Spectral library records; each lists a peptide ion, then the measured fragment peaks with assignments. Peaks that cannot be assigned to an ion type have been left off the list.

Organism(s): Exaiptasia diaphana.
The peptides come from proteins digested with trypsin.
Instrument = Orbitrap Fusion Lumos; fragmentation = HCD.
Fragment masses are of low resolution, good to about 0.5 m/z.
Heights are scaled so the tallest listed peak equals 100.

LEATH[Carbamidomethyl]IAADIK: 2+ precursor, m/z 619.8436
129.1, 100 = y1-H2O
147.1, 73 = y1
215.1, 32 = a2
243.1, 30 = b2
260.1, 86 = y2
498.8, 31 = y9++
563.3, 22 = y10++
609.2, 31 = b5
611.2, 39 = precursor-H2O++
722.2, 35 = b6
723.3, 19 = b6 13C
824.3, 19 = y7
979.4, 84 = b9
980.4, 56 = b9 13C
996.5, 23 = y9
Match confidence: fairly high